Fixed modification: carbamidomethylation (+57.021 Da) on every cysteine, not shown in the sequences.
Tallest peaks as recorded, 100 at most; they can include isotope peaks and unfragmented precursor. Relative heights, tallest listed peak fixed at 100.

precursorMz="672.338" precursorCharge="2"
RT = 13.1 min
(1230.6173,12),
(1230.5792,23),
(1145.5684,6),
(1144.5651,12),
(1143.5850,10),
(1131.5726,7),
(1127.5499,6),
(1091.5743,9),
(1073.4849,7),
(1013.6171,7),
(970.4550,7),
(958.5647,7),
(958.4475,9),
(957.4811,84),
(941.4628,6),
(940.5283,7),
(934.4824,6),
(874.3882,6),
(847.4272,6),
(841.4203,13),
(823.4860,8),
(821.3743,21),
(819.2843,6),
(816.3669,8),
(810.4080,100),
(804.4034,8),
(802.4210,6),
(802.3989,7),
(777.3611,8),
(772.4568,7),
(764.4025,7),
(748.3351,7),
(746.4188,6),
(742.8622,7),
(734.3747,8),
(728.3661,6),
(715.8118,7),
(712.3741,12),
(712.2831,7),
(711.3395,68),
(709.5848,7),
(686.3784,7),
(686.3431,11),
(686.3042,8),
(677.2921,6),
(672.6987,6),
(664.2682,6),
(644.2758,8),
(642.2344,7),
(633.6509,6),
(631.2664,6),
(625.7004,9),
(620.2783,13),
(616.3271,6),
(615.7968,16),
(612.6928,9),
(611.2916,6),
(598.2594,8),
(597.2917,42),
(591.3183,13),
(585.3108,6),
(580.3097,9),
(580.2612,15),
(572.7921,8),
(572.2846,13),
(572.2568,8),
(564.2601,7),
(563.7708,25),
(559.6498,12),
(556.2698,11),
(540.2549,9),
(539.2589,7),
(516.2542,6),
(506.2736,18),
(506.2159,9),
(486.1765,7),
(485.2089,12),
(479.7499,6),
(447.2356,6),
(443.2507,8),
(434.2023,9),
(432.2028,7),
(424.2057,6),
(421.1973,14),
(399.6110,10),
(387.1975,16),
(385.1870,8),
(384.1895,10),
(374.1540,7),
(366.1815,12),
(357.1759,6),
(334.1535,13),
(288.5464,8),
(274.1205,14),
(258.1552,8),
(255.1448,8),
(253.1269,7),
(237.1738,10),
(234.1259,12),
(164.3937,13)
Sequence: ISWFVNNVEVH
Estimated probability: 0.99
Next best: nothing close
Molecular formula: C63H90N16O17
Matched intensity: 38%
Bonds covered: 8 of 10
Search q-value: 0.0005
Measured neutral mass: 1342.661 Da
Termini: one end was not made by the enzyme
Labelled peaks:
mz,ion
810.41,y7
957.48,y8
711.34,y6
597.29,y5
563.77,y9-NH3 2+
1230.58,y10
615.80,y10 2+
387.20,b3
580.26,y5-NH3
572.28,y9 2+
366.18,y3-H2O
384.19,y3
255.14,y2
516.25,b4-H2O

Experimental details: Species sampled: Mus musculus. Sample details: material: sperm; genotype: Lrrc23 knockout; extract: urea lysate, trypsin digest. The proteins had been digested by trypsin. Analysis was carried out on timsTOF Pro.